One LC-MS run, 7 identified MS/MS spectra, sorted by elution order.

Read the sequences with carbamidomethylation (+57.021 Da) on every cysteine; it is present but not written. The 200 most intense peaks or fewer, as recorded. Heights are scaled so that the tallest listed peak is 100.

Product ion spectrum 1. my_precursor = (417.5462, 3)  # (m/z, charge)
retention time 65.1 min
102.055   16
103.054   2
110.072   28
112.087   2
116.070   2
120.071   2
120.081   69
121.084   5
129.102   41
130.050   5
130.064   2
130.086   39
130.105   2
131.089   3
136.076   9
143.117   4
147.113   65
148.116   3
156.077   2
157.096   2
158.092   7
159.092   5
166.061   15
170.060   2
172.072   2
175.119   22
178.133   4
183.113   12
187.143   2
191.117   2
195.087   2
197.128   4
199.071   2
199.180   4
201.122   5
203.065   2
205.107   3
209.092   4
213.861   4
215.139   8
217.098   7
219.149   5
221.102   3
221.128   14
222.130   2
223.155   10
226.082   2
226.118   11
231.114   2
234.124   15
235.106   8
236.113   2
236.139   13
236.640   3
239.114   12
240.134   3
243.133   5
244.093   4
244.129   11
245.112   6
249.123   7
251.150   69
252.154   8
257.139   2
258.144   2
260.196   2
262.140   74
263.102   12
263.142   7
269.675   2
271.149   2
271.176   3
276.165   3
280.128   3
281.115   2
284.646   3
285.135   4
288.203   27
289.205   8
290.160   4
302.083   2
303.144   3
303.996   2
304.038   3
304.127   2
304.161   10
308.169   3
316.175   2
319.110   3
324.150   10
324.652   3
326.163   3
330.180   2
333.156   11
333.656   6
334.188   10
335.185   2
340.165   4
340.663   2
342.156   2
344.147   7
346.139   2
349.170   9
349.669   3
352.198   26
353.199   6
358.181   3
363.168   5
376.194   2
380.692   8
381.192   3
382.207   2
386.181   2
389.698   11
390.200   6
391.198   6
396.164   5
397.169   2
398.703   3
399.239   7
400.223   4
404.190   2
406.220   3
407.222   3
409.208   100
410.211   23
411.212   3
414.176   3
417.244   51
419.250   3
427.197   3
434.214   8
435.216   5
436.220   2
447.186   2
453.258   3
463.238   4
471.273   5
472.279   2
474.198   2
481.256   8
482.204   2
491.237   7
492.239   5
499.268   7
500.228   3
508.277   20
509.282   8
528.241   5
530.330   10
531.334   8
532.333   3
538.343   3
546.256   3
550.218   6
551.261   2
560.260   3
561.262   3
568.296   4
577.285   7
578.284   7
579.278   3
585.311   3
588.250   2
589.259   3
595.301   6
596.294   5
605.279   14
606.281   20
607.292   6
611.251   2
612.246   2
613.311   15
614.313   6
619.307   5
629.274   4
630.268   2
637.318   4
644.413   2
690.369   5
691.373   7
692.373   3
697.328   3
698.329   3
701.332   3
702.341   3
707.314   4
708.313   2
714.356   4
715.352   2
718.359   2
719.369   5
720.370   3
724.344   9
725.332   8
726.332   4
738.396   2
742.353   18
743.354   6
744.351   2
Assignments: 147.113 y1, 262.140 y2, 409.208 y3, 205.107 y3++, 508.277 y4, 637.318 y5, 251.150 b2, 352.198 b3, 499.268 b4, 613.311 b5, 742.353 b6, 129.102 y1-H2O, 130.086 y1-NH3, 244.129 y2-H2O, 245.112 y2-NH3, 391.198 y3-H2O, 619.307 y5-H2O, 491.237 y8-H2O++, 560.260 y9-NH3++, 334.188 b3-H2O, 481.256 b4-H2O, 595.301 b5-H2O, 724.344 b6-H2O, 725.332 b6-NH3, 363.168 b6-NH3++, 223.155 a2, 471.273 a4, 585.311 a5, 714.356 a6, 221.102 int. HT-H2O, 221.128 int. TF-CO, 226.082 int. NE-H2O, 231.114 int. TF-H2O, 235.106 int. FD-CO, 239.114 int. HT, 244.093 int. NE, 249.123 int. TF, 263.102 int. FD, 386.181 int. HTF, 500.228 int. HTFN, 102.055 imm. E, 110.072 imm. H, 120.081 imm. F, 121.084 imm. F 13C, 131.089 y1-NH3 13C, 148.116 y1 13C, 222.130 int. TF-CO 13C, 252.154 b2 13C, 263.142 y2 13C, 353.199 b3 13C, 410.211 y3 13C, 411.212 y3 13C2, 472.279 a4 13C, 509.282 y4 13C, 614.313 b5 13C, 726.332 b6-NH3 13C, 743.354 b6 13C, 744.351 b6 13C2
Top candidate: LHTFNEVFDK as its M+1 isotope
Est. probability: 99%

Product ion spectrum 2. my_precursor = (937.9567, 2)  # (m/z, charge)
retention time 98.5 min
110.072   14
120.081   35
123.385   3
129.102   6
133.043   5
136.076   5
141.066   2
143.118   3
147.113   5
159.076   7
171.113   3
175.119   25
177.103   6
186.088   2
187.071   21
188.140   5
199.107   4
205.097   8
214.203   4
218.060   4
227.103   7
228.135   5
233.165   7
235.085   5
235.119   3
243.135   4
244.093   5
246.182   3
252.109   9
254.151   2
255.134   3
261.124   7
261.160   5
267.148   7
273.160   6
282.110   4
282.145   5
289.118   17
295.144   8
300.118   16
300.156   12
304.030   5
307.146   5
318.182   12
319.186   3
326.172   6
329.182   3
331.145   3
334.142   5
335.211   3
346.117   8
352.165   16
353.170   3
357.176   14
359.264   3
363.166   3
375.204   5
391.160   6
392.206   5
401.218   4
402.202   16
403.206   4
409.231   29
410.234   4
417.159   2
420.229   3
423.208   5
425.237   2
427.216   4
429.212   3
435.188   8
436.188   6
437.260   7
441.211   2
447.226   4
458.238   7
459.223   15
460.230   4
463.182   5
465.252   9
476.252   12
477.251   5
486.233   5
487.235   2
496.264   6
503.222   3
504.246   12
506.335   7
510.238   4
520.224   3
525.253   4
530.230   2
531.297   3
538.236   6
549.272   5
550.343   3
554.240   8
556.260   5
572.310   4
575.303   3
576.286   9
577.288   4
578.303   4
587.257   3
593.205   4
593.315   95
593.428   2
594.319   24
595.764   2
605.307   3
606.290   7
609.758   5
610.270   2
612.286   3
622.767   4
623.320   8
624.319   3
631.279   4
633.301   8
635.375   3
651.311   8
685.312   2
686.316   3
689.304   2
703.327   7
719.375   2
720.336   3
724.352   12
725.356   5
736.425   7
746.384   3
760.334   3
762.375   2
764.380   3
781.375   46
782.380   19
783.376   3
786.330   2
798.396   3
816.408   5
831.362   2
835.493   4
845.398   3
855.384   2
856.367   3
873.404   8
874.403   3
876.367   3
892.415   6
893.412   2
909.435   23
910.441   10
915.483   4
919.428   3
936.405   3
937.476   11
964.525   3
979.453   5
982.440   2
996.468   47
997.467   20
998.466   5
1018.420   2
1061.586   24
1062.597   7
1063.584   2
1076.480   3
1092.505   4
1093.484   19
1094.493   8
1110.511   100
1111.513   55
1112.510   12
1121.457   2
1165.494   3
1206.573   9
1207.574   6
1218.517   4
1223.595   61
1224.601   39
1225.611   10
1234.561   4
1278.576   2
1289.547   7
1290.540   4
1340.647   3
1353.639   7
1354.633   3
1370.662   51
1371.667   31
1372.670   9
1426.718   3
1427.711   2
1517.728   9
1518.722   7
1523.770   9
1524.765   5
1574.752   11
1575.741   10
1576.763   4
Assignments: 175.119 y1, 409.231 y3, 496.264 y4, 593.315 y5, 724.352 y6, 781.375 y7, 909.435 y8, 996.468 y9, 1110.511 y10, 1223.595 y11, 1370.662 y12, 1517.728 y13, 1574.752 y14, 187.071 b2, 300.156 b3, 357.176 b4, 504.246 b5, 651.311 b6, 392.206 y3-NH3, 575.303 y5-H2O, 576.286 y5-NH3, 892.415 y8-NH3, 1092.505 y10-H2O, 1093.484 y10-NH3, 1206.573 y11-NH3, 1353.639 y12-NH3, 282.145 b3-H2O, 486.233 b5-H2O, 633.301 b6-H2O, 746.384 b7-H2O, 159.076 a2, 329.182 a4, 476.252 a5, 623.320 a6, 143.118 int. LG-CO, 171.113 int. LG, 177.103 int. GF-CO, 186.088 int. QG, 205.097 int. GF, 228.135 int. IN, 233.165 int. FI-CO, 235.119 int. PH, 243.135 int. EL, 261.160 int. FI, 267.148 int. FF-CO, 295.144 int. FF, 318.182 int. LGF, 352.165 int. GFF, 375.204 int. FIN, 447.226 int. ELGF, 465.252 int. LGFF, 110.072 imm. H, 120.081 imm. F, 319.186 int. LGF 13C, 353.170 int. GFF 13C, 410.234 y3 13C, 477.251 a5 13C, 487.235 b5-H2O 13C, 577.288 y5-NH3 13C, 594.319 y5 13C, 624.319 a6 13C, 725.356 y6 13C, 782.380 y7 13C, 783.376 y7 13C2, 893.412 y8-NH3 13C, 910.441 y8 13C, 997.467 y9 13C, 998.466 y9 13C2, 1094.493 y10-NH3 13C, 1111.513 y10 13C, 1112.510 y10 13C2, 1207.574 y11-NH3 13C, 1224.601 y11 13C, 1225.611 y11 13C2, 1354.633 y12-NH3 13C, 1371.667 y12 13C, 1372.670 y12 13C2, 1518.722 y13 13C
Top candidate: GELGFFINSQGMPSPHR as its M+1 isotope
Est. probability: 99%

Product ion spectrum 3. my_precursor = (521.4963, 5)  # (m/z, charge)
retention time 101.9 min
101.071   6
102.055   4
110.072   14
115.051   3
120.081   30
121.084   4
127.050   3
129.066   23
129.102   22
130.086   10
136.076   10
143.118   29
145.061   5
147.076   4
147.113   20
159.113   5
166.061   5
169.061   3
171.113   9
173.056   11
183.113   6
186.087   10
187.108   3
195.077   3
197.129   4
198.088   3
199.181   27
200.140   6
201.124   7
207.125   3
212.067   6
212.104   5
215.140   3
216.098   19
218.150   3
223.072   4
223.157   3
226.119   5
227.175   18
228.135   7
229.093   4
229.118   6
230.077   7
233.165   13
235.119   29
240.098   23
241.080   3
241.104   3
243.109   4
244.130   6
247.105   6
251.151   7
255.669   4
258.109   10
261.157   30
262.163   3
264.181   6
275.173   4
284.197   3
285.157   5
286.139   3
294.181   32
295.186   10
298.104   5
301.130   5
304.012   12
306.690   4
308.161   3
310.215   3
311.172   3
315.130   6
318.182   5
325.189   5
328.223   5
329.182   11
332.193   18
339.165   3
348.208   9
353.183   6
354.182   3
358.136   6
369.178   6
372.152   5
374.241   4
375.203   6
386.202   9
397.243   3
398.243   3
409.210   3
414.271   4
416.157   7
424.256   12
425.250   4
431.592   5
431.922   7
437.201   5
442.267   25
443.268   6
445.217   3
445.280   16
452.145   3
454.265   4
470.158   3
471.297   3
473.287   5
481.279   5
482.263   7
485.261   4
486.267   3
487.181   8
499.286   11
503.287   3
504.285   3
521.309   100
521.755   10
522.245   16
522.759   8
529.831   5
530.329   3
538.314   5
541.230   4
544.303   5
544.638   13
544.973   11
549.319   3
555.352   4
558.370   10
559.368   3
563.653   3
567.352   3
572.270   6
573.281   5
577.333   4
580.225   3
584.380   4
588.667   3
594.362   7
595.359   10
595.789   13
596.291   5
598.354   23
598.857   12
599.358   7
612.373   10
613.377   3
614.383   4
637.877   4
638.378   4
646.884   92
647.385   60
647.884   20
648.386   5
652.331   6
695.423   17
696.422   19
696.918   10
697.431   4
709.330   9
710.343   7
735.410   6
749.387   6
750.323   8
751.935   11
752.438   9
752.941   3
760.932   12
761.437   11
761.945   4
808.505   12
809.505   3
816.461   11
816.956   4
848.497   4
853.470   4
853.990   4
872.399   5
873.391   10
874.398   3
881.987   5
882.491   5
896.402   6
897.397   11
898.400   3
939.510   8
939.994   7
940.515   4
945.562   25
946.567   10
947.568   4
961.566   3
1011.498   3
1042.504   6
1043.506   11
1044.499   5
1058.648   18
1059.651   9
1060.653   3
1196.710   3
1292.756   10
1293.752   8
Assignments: 147.113 y1, 218.150 y2, 275.173 y3, 332.193 y4, 445.280 y5, 558.370 y6, 695.423 y7, 348.208 y7++, 808.505 y8, 945.562 y9, 473.287 y9++, 1058.648 y10, 529.831 y10++, 598.354 y11++, 1292.756 y12, 646.884 y12++, 431.592 y12+++, 696.422 y13++, 760.932 y14++, 853.470 y16++, 881.987 y17++, 939.510 y18++, 227.175 b2, 328.223 b3, 442.267 b4, 555.352 b5, 612.373 b6, 129.102 y1-H2O, 130.086 y1-NH3, 200.140 y2-H2O, 201.124 y2-NH3, 751.935 y14-H2O++, 816.461 y15-NH3++, 310.215 b3-H2O, 424.256 b4-H2O, 594.362 b6-H2O, 199.181 a2, 414.271 a4, 584.380 a6, 115.051 int. GG, 129.066 int. GA, 143.118 int. IG-CO, 145.061 int. DG-CO, 171.113 int. IG, 173.056 int. DG, 186.087 int. GQ, 197.129 int. VP, 198.088 int. TN-H2O, 207.125 int. PH-CO, 215.140 int. IT, 216.098 int. TN, 223.157 int. HL-CO, 228.135 int. NI, 229.118 int. ID, 230.077 int. DGG, 235.119 int. PH, 240.098 int. QE-H2O, 243.109 int. GGQ, 251.151 int. HL, 258.109 int. QE, 284.197 int. IGI, 285.157 int. NIG, 286.139 int. GID, 311.172 int. ITN-H2O, 315.130 int. GQE, 329.182 int. ITN, 358.136 int. DGGQ, 372.152 int. GGQE, 386.202 int. TNIG, 398.243 int. NIGI, 485.261 int. PHLH, 735.410 int. PHLHLH, 101.071 imm. Q, 102.055 imm. E, 110.072 imm. H, 241.104 int. QE-H2O 13C, 443.268 b4 13C, 530.329 y10++ 13C, 598.857 y11++ 13C, 599.358 y11++ 13C2, 613.377 b6 13C, 647.385 y12++ 13C, 647.884 y12++ 13C2, 648.386 y12++ 13C3, 696.918 y13++ 13C, 752.438 y14-H2O++ 13C, 752.941 y14-H2O++ 13C2, 761.437 y14++ 13C, 761.945 y14++ 13C2, 809.505 y8 13C, 816.956 y15-NH3++ 13C, 882.491 y17++ 13C, 946.567 y9 13C, 947.568 y9 13C2, 1059.651 y10 13C, 1060.653 y10 13C2, 1293.752 y12 13C
Top candidate: IITNIGIDGGQEVPHLHLHILGGAK as its M+1 isotope
Est. probability: 98%

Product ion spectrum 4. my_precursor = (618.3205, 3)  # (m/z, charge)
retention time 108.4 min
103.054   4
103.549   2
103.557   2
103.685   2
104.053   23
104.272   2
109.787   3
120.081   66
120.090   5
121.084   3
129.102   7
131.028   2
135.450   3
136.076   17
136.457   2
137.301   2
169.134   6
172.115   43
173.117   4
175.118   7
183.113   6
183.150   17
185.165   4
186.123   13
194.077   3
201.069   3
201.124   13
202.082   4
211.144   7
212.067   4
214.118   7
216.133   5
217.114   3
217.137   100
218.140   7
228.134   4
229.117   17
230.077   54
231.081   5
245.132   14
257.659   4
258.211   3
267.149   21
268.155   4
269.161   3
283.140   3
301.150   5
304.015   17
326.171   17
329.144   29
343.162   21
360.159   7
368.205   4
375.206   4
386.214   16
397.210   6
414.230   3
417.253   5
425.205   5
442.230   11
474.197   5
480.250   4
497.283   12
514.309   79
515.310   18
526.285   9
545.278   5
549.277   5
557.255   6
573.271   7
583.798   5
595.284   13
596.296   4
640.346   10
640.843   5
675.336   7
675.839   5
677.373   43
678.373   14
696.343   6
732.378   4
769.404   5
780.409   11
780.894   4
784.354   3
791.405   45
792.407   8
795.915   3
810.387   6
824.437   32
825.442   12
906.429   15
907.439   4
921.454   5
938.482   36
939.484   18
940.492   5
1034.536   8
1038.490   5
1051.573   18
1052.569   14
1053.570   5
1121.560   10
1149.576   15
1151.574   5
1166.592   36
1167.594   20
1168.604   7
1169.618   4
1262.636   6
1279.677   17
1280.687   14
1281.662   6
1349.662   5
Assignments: 417.253 y3, 514.309 y4, 257.659 y4++, 677.373 y5, 824.437 y6, 938.482 y7, 1051.573 y8, 526.285 y8++, 1166.592 y9, 583.798 y9++, 1279.677 y10, 640.346 y10++, 245.132 b2, 360.159 b3, 474.197 b4, 573.271 b5, 129.102 y1-H2O, 497.283 y4-NH3, 921.454 y7-NH3, 1034.536 y8-NH3, 1149.576 y9-NH3, 1262.636 y10-NH3, 795.915 y13-NH3++, 784.354 b7-NH3, 217.137 a2, 545.278 a5, 186.123 int. NV-CO, 201.124 int. LD-CO, 202.082 int. DN-CO, 214.118 int. NV, 228.134 int. LN, 229.117 int. LD, 230.077 int. DN, 329.144 int. DNV, 343.162 int. LDN, 368.205 int. PNR, 442.230 int. LDNV, 104.053 imm. M, 120.081 imm. F, 136.076 imm. Y, 121.084 imm. F 13C, 218.140 a2 13C, 231.081 int. DN 13C, 515.310 y4 13C, 640.843 y10++ 13C, 678.373 y5 13C, 825.442 y6 13C, 939.484 y7 13C, 940.492 y7 13C2, 1052.569 y8 13C, 1053.570 y8 13C2, 1167.594 y9 13C, 1168.604 y9 13C2, 1280.687 y10 13C
Top candidate: MLDNVIDLNFYPNRK as its M+1 isotope
Est. probability: 99%

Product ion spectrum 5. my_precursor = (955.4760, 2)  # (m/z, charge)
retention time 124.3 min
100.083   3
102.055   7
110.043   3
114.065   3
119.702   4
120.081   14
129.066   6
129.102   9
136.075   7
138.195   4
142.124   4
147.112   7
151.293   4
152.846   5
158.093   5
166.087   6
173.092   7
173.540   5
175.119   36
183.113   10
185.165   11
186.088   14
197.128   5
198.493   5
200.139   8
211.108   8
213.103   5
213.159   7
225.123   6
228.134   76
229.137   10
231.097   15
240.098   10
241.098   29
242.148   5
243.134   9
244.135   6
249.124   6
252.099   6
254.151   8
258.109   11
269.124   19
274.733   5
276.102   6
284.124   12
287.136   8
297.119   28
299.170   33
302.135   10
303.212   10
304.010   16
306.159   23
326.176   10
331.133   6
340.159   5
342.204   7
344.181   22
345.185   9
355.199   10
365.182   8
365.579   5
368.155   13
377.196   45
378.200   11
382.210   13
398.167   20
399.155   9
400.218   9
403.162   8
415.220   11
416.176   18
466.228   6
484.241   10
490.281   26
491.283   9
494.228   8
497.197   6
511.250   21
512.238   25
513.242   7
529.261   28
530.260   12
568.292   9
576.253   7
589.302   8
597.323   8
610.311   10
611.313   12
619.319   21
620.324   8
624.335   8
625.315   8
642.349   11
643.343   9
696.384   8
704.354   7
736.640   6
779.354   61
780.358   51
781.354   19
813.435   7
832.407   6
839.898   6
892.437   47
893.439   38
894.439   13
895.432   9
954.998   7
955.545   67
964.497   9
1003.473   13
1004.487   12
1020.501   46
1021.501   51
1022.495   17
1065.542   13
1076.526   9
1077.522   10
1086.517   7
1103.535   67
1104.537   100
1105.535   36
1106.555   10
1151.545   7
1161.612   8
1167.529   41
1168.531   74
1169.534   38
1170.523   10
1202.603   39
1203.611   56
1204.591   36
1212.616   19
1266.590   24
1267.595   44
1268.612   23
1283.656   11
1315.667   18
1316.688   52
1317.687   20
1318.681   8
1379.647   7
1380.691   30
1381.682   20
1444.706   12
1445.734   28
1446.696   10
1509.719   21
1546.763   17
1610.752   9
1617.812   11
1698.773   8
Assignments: 175.119 y1, 306.159 y2, 377.196 y3, 490.281 y4, 619.319 y5, 779.354 y6, 892.437 y7, 1020.501 y8, 1167.529 y9, 1266.590 y10, 228.134 b2, 299.170 b3, 400.218 b4, 529.261 b5, 642.349 b6, 158.093 y1-NH3, 1003.473 y8-NH3, 1103.535 y9-CH4SO, 1202.603 y10-CH4SO, 211.108 b2-NH3, 382.210 b4-H2O, 511.250 b5-H2O, 512.238 b5-NH3, 624.335 b6-H2O, 625.315 b6-NH3, 200.139 a2, 269.124 int. NAT-H2O, 284.124 int. ATE-H2O, 287.136 int. NAT, 302.135 int. ATE, 342.204 int. ELV, 344.181 int. TEL, 403.162 int. ICE, 415.220 int. ATEL, 416.176 int. NATE, 102.055 imm. E, 229.137 b2 13C, 345.185 int. TEL 13C, 378.200 y3 13C, 491.283 y4 13C, 513.242 b5-NH3 13C, 530.260 b5 13C, 620.324 y5 13C, 780.358 y6 13C, 781.354 y6 13C2, 893.439 y7 13C, 894.439 y7 13C2, 1021.501 y8 13C, 1104.537 y9-CH4SO 13C, 1105.535 y9-CH4SO 13C2, 1168.531 y9 13C, 1169.534 y9 13C2, 1203.611 y10-CH4SO 13C, 1267.595 y10 13C
Top candidate: INATELVM[+15.9949]QICELAMR as its M+2 isotope
Est. probability: 99%

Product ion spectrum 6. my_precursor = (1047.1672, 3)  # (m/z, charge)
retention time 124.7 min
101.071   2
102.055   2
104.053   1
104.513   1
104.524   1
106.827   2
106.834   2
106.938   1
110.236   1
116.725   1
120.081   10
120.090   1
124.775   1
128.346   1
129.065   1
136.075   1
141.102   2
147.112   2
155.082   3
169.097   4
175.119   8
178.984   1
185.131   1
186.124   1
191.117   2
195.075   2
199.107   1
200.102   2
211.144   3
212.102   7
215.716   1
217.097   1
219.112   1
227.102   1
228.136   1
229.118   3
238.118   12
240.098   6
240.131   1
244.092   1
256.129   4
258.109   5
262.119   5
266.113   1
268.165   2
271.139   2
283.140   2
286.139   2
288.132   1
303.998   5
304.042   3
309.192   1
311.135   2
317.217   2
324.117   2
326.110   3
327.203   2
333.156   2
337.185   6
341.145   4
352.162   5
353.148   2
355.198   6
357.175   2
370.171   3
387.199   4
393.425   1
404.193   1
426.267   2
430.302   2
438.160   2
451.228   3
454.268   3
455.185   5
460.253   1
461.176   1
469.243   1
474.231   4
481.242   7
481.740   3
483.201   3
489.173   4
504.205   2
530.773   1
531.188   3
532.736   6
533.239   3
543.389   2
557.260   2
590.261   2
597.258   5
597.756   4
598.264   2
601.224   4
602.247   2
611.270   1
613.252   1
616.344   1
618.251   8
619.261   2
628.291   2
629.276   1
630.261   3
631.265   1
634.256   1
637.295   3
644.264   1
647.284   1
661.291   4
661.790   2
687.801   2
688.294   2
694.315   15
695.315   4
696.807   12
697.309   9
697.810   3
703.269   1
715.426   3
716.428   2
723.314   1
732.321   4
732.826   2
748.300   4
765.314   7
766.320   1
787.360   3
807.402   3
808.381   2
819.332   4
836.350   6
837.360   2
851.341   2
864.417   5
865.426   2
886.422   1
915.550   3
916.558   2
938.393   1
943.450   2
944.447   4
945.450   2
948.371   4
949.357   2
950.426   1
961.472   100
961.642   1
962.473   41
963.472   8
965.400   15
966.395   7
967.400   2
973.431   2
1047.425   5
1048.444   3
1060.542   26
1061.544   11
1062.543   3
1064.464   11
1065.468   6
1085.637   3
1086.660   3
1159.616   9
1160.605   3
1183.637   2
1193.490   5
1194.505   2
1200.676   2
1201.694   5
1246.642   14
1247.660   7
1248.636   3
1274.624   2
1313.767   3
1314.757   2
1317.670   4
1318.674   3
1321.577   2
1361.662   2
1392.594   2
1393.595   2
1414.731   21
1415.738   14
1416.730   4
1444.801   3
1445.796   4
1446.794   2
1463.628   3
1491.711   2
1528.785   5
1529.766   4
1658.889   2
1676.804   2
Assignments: 175.119 y1, 387.199 y3, 474.231 y4, 637.295 y5, 694.315 y6, 807.402 y7, 864.417 y8, 961.472 y9, 481.242 y9++, 1060.542 y10, 530.773 y10++, 1159.616 y11, 1246.642 y12, 1317.670 y13, 1414.731 y14, 1528.785 y15, 212.102 b2, 341.145 b3, 455.185 b4, 618.251 b5, 765.314 b6, 836.350 b7, 965.400 b8, 1064.464 b9, 1193.490 b10, 1321.577 b11, 1392.594 b12, 1463.628 b13, 370.171 y3-NH3, 943.450 y9-H2O, 944.447 y9-NH3, 195.075 b2-NH3, 324.117 b3-NH3, 438.160 b4-NH3, 601.224 b5-NH3, 748.300 b6-NH3, 819.332 b7-NH3, 948.371 b8-NH3, 141.102 int. PA-CO, 155.082 int. PG, 169.097 int. PA, 191.117 int. FA-CO, 199.107 int. PE-CO, 200.102 int. QA, 219.112 int. FA, 227.102 int. PE, 228.136 int. GIG, 229.118 int. EV, 238.118 int. PAS-H2O, 240.098 int. EQ-H2O, 244.092 int. EN, 256.129 int. PAS, 258.109 int. EQ, 262.119 int. FN, 268.165 int. PGI, 271.139 int. QAA, 283.140 int. NPA, 333.156 int. AFN, 355.198 int. PASV, 357.175 int. VEQ, 404.193 int. AAFN, 454.268 int. PASVV, 504.205 int. PENY, 101.071 imm. Q, 102.055 imm. E, 120.081 imm. F, 136.075 imm. Y, 481.740 y9++ 13C, 695.315 y6 13C, 766.320 b6 13C, 837.360 b7 13C, 865.426 y8 13C, 945.450 y9-NH3 13C, 962.473 y9 13C, 963.472 y9 13C2, 966.395 b8 13C, 967.400 b8 13C2, 1061.544 y10 13C, 1062.543 y10 13C2, 1065.468 b9 13C, 1318.674 y13 13C, 1393.595 b12 13C, 1415.738 y14 13C, 1416.730 y14 13C2
Top candidate: NPENYFAEVEQAAFNPASVVPGIGYSPDR as its M+1 isotope
Est. probability: 98%

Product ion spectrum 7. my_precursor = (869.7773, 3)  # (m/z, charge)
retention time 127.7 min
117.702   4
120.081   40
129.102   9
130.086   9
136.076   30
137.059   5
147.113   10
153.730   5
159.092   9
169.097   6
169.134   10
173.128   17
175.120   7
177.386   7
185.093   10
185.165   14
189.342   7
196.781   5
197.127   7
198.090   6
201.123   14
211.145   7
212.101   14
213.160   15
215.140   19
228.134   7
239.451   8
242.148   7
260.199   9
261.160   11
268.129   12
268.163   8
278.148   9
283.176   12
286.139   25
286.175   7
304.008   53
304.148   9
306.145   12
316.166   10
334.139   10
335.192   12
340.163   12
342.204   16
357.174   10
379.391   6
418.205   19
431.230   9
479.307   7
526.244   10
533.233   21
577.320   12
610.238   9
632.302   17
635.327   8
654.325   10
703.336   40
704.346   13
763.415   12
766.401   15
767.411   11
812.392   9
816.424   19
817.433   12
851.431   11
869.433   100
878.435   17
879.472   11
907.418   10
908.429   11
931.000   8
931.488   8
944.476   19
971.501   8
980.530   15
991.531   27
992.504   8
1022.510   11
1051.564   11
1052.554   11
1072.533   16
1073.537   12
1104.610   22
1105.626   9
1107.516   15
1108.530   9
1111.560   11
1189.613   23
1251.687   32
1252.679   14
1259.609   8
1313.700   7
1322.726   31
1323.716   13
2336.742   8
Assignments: 175.120 y1, 418.205 y3, 533.233 y4, 632.302 y5, 703.336 y6, 816.424 y7, 944.476 y8, 1072.533 y9, 213.160 b2, 342.204 b3, 812.392 b7, 1111.560 b9, 185.165 a2, 286.139 int. AVD, 340.163 int. PNQ, 526.244 int. PNQW, 120.081 imm. F, 136.076 imm. Y, 159.092 imm. W, 704.346 y6 13C, 817.433 y7 13C, 1073.537 y9 13C
Top candidate: IVEMPNQWLFYIQQLAVDENR as its M+1 isotope
Est. probability: 99%

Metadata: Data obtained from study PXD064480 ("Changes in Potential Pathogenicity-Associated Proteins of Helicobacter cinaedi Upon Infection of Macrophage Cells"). The sample analysed here came from Helicobacter cinaedi CCUG 18818 = ATCC BAA-847. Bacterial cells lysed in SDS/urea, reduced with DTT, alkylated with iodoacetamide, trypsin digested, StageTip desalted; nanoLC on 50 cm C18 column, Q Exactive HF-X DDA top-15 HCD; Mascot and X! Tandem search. Sample conditions: strain: ATCC BAA-847. The peptides result from digestion with trypsin.